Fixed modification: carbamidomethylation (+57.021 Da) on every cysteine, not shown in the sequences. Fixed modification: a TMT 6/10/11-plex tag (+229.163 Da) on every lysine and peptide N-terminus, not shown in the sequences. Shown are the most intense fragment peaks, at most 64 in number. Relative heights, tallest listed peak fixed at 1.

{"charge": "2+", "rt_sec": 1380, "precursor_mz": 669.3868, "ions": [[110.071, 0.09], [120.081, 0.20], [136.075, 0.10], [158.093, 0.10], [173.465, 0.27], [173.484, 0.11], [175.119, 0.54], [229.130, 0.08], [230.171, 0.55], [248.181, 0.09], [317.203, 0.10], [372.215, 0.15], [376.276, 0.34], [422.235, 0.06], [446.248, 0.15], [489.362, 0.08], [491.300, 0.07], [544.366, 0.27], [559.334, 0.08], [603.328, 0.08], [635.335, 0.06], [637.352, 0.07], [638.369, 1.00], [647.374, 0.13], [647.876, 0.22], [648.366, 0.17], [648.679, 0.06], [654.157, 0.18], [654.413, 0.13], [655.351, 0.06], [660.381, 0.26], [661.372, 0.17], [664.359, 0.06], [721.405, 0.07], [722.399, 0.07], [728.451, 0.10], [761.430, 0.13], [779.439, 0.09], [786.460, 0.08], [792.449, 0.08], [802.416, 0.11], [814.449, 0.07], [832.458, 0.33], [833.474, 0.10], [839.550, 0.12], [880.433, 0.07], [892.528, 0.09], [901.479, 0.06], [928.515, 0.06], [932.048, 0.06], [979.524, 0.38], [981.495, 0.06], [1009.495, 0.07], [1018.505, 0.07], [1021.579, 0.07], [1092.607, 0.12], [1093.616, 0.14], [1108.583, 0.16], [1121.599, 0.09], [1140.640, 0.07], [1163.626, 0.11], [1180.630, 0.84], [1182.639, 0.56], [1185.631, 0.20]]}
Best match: SELTTAFIAR, 99%
Mods: only the fixed ones; Elemental formula: C57[13C]4H101N14[15N]O18; Monoisotopic mass: 1336.7554 Da; Intensity explained: 34%; Bond coverage: 9 of 9; From protein: Uncharacterized protein (CHLRE_06g278098v5, A0A2K3DNT9); Location: 446-455; Measured neutral mass: 1336.759 Da; Residues the ladder does not order: none
Matched peaks: 230.171 -> whole tag, 175.119 -> y(1), 979.524 -> b(7), 832.458 -> b(6), 660.381 -> b(4), 120.081 -> immonium F, 661.372 -> y(6)-17, 446.248 -> b(2), 1093.616 -> b(8) 13C, 761.430 -> b(5), 1092.607 -> b(8), 158.093 -> y(1)-17, 317.203 -> b(1), 892.528 -> y(8), 779.439 -> y(7), 229.130 -> y(2)-17, 559.334 -> b(3), 1021.579 -> y(9), 814.449 -> b(6)-18

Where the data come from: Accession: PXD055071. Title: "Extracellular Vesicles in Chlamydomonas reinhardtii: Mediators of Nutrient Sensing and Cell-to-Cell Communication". organism=Chlamydomonas reinhardtii. Sample conditions: material: extracellular vesicles from culture medium. The proteins underwent trypsin digestion. Fragmentation by HCD; spectra measured on Orbitrap Fusion.